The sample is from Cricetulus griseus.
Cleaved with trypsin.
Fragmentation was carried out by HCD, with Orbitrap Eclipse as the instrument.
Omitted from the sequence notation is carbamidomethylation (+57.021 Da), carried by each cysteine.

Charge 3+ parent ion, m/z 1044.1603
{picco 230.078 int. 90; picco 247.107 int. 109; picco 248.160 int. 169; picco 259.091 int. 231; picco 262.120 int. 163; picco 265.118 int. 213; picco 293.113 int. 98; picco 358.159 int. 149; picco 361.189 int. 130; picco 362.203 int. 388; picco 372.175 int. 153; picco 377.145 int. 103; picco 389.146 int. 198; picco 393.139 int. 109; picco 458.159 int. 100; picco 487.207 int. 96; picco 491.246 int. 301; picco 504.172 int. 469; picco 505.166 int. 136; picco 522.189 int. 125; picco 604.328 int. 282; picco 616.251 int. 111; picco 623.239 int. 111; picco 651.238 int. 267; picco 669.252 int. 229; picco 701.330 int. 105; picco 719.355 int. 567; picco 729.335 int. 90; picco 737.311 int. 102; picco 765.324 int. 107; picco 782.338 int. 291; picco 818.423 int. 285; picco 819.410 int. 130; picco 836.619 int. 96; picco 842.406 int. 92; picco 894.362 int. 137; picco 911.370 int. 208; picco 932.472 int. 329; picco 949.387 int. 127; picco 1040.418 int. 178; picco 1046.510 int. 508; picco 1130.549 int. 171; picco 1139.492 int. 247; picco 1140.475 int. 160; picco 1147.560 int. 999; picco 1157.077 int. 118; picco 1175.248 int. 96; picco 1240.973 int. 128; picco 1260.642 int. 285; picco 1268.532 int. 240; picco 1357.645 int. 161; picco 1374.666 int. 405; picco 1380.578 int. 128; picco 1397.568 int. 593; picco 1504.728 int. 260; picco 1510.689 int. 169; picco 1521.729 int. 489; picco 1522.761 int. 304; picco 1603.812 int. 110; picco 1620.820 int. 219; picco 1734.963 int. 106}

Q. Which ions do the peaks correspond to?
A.
| m/z | ion |
|---|---|
| 248.16 | y2 +TK |
| 362.20 | y3 +N |
| 491.25 | y4 +E |
| 604.33 | y5 +L |
| 719.36 | y6 +D |
| 818.42 | y7 +V |
| 932.47 | y8 +N |
| 1046.51 | y9 +N |
| 1147.56 | y10 +T |
| 1260.64 | y11 +L |
| 1620.82 | y14 +VFN |
| 293.11 | b2 +EY |
| 522.19 | b4 +ND |
| 669.25 | b5 +F |
| 782.34 | b6 +L |
| 911.37 | b7 +E |
| 1040.42 | b8 +E |
| 1139.49 | b9 +V |
| 1268.53 | b10 +E |
| 1397.57 | b11 +E |
| 1357.65 | y12-NH3 |
| 1504.73 | y13-NH3 |
| 1603.81 | y14-NH3 |
| 389.15 | b3-H2O |
| 504.17 | b4-H2O |
| 651.24 | b5-H2O |
| 894.36 | b7-NH3 |
| 265.12 | a2 |
| 230.08 | internal-ND |
| 259.09 | internal-EE |
| 262.12 | internal-FN |
| 358.16 | internal-EEV |
| 361.19 | internal-VFN |
| 372.18 | internal-LEE |
| 377.15 | internal-NDF |
| 393.14 | internal-YND |

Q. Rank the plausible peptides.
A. EYNDFLEEVEEIVFNLTNNVDLENTK
Confidence: 0.99

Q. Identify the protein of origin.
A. CDK-activating kinase assembly factor MAT1 (Mnat1, A0A8C2M2X6), residues 94 to 119.